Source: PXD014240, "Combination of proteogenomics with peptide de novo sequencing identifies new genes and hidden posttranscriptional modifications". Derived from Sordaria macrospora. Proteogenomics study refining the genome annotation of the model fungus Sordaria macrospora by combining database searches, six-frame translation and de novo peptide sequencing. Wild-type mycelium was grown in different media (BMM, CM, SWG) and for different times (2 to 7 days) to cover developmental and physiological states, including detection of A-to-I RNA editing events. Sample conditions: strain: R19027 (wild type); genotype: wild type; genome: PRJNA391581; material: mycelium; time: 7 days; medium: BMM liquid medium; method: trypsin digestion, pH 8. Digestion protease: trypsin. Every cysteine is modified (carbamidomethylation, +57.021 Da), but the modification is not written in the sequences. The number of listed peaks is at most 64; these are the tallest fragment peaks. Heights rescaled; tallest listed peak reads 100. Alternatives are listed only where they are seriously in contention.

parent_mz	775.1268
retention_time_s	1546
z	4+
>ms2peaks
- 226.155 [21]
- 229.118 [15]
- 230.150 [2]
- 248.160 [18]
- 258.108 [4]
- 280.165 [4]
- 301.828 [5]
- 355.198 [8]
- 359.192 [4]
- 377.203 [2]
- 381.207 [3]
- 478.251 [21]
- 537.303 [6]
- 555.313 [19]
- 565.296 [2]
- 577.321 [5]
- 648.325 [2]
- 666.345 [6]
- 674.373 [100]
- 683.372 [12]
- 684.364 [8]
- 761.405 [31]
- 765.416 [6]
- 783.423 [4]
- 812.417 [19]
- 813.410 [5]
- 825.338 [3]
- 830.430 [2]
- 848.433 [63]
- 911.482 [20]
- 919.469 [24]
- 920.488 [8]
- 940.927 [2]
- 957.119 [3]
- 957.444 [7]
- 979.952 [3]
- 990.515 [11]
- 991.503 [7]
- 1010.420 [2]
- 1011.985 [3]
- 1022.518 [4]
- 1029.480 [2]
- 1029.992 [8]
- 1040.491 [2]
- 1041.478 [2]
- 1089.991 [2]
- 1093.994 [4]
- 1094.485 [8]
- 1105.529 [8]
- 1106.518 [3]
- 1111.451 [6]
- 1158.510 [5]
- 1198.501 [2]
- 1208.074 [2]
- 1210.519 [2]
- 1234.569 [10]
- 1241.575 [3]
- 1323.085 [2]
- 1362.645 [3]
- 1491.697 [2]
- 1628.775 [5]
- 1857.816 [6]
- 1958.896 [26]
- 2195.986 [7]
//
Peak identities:
* 248.160 = y2+ +TK
* 377.203 = y3+ +E
* 478.251 = y4+ +T
* 577.321 = y5+ +V
* 674.373 = y6+ +P
* 761.405 = y7+ +S
* 381.207 = y7++
* 848.433 = y8+ +S
* 919.469 = y9+ +A
* 990.515 = y10+ +A
* 1105.529 = y11+ +D
* 1234.569 = y12+ +E
* 1491.697 = y14+ +EK
* 1628.775 = y15+ +H
* 1857.816 = y17+ +ND
* 1958.896 = y18+ +T
* 979.952 = y18++
* 1029.480 = y19++ +V
* 1093.994 = y20++ +E
* 957.119 = y26+++
* 229.118 = b2+ +EV
* 684.364 = b6+
* 783.423 = b7+ +V
* 911.482 = b8+ +Q
* 1089.991 = b19++
* 230.150 = y2-H2O+
* 359.192 = y3-H2O+
* 830.430 = y8-H2O+
* 565.296 = b5-H2O+
* 666.345 = b6-H2O+
* 765.416 = b7-H2O+
* 1022.518 = b9-H2O+
* 226.155 = internal PK
* 258.108 = internal QE
* 355.198 = internal PKE
* 555.313 = internal PKETV
* 683.372 = internal PKETVQ
Possible peptides:
* EVPKETVQEVTNDHEKEDAASSPVTETK (99%)
Theoretical neutral mass: 3096.4735 Da | Precursor mass error: +1.5 ppm | Bonds covered: 20 of 27 | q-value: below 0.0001 | Source protein: GTPase-activating protein GYP5 (SMACR_06265, A0A8S8ZK03) | Species: Sordaria macrospora | Residues the ladder does not order: E1-V2, P3-T6, N12-D13, E15-K16, T27-K28